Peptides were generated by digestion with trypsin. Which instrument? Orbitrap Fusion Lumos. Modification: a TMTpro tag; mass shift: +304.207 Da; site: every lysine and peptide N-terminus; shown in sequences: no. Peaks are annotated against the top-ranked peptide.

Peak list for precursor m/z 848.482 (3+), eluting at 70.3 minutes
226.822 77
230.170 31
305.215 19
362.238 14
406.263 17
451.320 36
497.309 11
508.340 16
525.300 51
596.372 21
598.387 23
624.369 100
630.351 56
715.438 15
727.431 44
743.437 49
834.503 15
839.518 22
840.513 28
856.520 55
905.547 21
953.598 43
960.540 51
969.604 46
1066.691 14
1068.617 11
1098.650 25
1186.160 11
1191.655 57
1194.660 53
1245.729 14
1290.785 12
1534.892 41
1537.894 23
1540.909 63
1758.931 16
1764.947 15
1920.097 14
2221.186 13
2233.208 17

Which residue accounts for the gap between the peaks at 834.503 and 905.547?
The peaks are 71.044 apart, matching alanine (A) with residue mass 71.037.

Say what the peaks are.
305.215 = intact tag | 362.238 = b1 | 451.320 = y1 | 497.309 = a2 | 508.340 = y2 | 525.300 = b2 | 596.372 = a3 | 624.369 = b3 | 834.503 = b5 | 905.547 = b6 | 960.540 = y11 2+ | 1068.617 = b7 | 1920.097 = y11

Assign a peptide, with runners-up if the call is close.
GYVPLAYYEENKGK (prob. 0.99)

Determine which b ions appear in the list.
b1, b2, b3, b5, b6 and b7.